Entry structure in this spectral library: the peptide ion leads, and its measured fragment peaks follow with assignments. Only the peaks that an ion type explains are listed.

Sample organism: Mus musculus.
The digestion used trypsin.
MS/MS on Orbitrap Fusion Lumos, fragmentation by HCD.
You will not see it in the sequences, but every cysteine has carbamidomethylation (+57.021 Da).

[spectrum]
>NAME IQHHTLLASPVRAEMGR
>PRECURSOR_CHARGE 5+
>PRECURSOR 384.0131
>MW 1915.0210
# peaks
110.072  12 = immonium H | 305.834  15 = y8^3+ | 309.162  10 = b5^2+ | 360.186  12 = y6^2+ | 363.182  9 = y3 | 365.705  22 = b6^2+ | 409.720  42 = y7^2+ | 422.248  17 = b7^2+ | 449.735  12 = y8-NH3^2+ | 458.247  100 = y8^2+ |
563.262  10 = y5 | 617.321  12 = b5 | 730.402  12 = b6
Conf.: secure, 99%